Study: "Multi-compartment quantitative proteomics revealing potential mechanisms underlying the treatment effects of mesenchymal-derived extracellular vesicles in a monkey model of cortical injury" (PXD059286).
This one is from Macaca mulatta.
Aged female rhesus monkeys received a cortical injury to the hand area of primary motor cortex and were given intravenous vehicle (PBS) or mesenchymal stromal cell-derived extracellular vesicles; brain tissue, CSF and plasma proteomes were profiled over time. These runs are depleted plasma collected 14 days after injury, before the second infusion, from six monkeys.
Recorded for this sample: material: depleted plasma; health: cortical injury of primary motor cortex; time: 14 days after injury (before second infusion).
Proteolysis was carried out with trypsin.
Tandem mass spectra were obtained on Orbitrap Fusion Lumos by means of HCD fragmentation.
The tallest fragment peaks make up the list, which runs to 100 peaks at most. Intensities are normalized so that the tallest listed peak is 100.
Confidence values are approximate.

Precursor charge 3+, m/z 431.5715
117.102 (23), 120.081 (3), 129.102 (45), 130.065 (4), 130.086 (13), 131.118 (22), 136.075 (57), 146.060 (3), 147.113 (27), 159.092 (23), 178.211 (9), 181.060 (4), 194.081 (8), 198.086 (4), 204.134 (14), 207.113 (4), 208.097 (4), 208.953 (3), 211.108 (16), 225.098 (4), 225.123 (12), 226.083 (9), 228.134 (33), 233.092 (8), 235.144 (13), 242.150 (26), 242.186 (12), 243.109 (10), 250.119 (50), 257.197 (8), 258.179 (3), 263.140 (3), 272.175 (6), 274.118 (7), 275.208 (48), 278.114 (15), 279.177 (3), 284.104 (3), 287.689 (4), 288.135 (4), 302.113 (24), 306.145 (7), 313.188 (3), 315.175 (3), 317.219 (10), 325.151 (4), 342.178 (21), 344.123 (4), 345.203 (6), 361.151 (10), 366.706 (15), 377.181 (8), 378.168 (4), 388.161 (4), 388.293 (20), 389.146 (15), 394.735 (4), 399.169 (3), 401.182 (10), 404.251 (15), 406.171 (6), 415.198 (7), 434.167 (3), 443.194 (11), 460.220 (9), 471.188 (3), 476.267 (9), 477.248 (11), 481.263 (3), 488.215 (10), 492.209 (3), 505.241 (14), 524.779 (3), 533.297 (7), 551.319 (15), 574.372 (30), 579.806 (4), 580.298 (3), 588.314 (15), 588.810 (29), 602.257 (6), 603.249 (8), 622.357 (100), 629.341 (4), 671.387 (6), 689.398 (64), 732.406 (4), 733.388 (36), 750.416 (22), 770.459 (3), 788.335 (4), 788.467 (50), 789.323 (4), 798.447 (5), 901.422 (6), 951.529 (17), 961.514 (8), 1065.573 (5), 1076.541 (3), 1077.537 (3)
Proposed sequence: VQNYVDWIKK
How sure: secure, 99%
Also possible: -
PTMs: none
Calculated monoisotopic mass: 1291.6925 Da
Precursor error: +0.2 ppm
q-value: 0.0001
Protein match: Complement C1s (C1S, F7EI47)
Position in protein: 668-677
Taxon: Macaca mulatta
Measured neutral mass: 1291.693 Da
Residues whose order the peaks leave open: V1-Q2
Peak identities:
129.102	y(1)-H2O
130.086	y(1)-NH3
136.075	immonium Y
147.113	y(1)
159.092	immonium W
211.108	b(2)-NH3
228.134	b(2)
235.144	int(YV-CO)
242.186	int(IK)
243.109	int(QN)
250.119	int(NY-CO)
257.197	y(2)-H2O
258.179	y(2)-NH3
263.140	int(YV)
274.118	int(DW-CO)
275.208	y(2)
278.114	int(NY)
279.177	y(4)-NH3^2
287.689	y(4)^2
302.113	int(DW)
325.151	b(3)-NH3
342.178	b(3)
345.203	y(5)^2
377.181	int(NYV)
378.168	int(YVD)
388.293	y(3)
394.735	y(6)^2
401.182	int(VDW)
406.171	int(QNY)
415.198	int(DWI)
476.267	y(7)^2
477.248	a(4)
488.215	b(4)-NH3
492.209	int(NYVD)
505.241	b(4)
524.779	y(8)-NH3^2
574.372	y(4)
588.314	y(9)-H2O^2
588.810	y(9)-NH3^2
671.387	y(5)-H2O
689.398	y(5)
770.459	y(6)-H2O
788.467	y(6)
951.529	y(7)
1065.573	y(8)
Probably co-isolated: LQAFSLGK [z=2] - y(2) 204.134, b(2) 242.150, b(3) 313.188, y(3) 317.219, y(4) 404.251, y(5) 551.319, y(6) 622.357, y(7) 750.416